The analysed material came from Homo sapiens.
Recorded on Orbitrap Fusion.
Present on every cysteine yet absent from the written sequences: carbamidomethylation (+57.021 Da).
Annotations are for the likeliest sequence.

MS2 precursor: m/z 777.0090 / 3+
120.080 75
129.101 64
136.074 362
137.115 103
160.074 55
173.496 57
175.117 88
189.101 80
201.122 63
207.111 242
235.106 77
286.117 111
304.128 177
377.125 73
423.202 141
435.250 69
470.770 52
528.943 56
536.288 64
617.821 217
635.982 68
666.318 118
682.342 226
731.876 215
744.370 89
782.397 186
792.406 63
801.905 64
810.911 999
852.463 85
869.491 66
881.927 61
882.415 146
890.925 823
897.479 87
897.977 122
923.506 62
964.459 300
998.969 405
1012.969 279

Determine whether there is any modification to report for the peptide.
Yes; phosphorylation on S3.

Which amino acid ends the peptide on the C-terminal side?
R, arginine.

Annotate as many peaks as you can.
{"y1 +R": 175.12, "y7": 869.49, "y7(2+)": 435.25, "y8(2+) +A": 470.77, "y9(2+) +M": 536.29, "y10(2+) +Y": 617.82, "y11(2+) +E": 682.34, "y12(2+) +V": 731.88, "y13(2+) +T": 782.40, "y14(2+) +G": 810.91, "y15(2+) +C": 890.93, "y16(2+) +F": 964.46, "b2 +AY": 235.11, "y7-NH3": 852.46, "y8-NH3": 923.51, "y14-H2O(2+)": 801.91, "y15-H2O(2+)": 881.93, "y15-NH3(2+)": 882.42, "y17-H3PO4(2+)": 998.97, "b3-H3PO4": 304.13, "a2": 207.11, "TV internal": 201.12, "imm(F)": 120.08, "imm(Y)": 136.07}

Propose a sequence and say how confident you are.
AYS(+79.97)FCGTVEYMAPEVVNRR
Assignment confidence: confident

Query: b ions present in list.
b2.